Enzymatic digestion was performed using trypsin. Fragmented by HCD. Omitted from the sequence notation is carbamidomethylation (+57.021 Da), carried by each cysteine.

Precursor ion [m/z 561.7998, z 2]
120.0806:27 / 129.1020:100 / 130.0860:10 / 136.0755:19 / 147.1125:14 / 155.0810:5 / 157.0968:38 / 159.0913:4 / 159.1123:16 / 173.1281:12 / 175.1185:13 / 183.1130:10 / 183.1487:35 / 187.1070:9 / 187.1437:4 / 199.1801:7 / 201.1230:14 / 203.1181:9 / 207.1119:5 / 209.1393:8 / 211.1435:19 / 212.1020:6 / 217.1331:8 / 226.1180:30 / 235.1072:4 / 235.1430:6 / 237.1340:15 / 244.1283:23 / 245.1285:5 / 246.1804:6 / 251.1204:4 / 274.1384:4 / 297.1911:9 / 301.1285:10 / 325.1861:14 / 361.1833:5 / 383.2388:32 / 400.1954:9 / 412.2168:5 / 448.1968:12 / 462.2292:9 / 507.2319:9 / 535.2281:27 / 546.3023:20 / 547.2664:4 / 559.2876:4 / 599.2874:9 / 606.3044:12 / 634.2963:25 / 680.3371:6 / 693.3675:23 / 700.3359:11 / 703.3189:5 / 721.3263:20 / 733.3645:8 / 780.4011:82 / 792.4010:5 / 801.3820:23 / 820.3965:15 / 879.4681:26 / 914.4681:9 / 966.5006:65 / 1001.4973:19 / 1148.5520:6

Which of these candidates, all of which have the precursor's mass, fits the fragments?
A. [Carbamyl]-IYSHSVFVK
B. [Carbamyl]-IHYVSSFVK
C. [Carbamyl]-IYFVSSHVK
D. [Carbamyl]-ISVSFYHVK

D fits best.

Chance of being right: 99%
Ion assignments: 120.08 -> Imm-F | 129.10 -> a_1 | 130.09 -> y_1-NH3 | 136.08 -> Imm-Y | 147.11 -> y_1 | 157.10 -> b_1 | 159.11 -> int SV-CO | 187.11 -> int SV | 207.11 -> int SF-CO | 209.14 -> int HV-CO | 226.12 -> b_2-H2O | 235.11 -> int SF | 237.13 -> int HV | 244.13 -> b_2 | 246.18 -> y_2 | 274.14 -> int SVS | 301.13 -> int YH | 325.19 -> b_3-H2O | 383.24 -> y_3 | 400.20 -> int YHV | 412.22 -> b_4-H2O | 448.20 -> int FYH | 535.23 -> int SFYH | 546.30 -> y_4 | 547.27 -> int FYHV | 559.29 -> b_5-H2O | 693.37 -> y_5 | 780.40 -> y_6 | 879.47 -> y_7 | 966.50 -> y_8